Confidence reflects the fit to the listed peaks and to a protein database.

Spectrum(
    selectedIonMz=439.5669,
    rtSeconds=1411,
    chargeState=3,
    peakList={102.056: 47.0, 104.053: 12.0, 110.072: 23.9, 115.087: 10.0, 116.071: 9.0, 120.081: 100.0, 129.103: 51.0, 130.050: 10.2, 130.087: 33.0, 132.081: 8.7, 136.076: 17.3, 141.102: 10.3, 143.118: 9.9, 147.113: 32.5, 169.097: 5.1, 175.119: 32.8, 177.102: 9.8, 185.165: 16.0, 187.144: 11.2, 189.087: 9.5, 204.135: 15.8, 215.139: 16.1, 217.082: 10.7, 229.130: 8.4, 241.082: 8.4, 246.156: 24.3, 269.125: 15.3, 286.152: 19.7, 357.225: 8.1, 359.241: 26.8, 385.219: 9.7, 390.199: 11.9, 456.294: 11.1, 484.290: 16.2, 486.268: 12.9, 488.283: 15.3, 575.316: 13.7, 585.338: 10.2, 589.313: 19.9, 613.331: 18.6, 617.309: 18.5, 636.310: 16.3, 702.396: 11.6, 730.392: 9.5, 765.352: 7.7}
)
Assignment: ERVVEESELAR
Chance of being right: 0.99
Formula: C54H93N17O21
Monoisotopic mass: 1315.6732 Da
Backbone bonds with an ion: 9 of 10
Source protein: Complement component C9 (C9, P48770)
Protein's organism: Equus caballus
Precursor neutral mass: 1315.679 Da
Marked peaks: [(175.12, "y1 +R"), (246.16, "y2 +A"), (359.24, "y3 +L"), (488.28, "y4 +E"), (575.32, "y5 +S"), (286.15, "b2 +ER"), (385.22, "b3 +V"), (484.29, "b4 +V"), (613.33, "b5 +E"), (229.13, "y2-NH3"), (269.13, "b2-NH3"), (102.06, "a1"), (357.23, "a3"), (456.29, "a4"), (585.34, "a5")]

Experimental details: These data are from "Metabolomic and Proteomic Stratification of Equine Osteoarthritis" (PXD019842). Taxonomy: Equus caballus. Sample details: material: synovial fluid; extract: native (no depletion). The proteins underwent trypsin digestion. MS instrument: Q Exactive.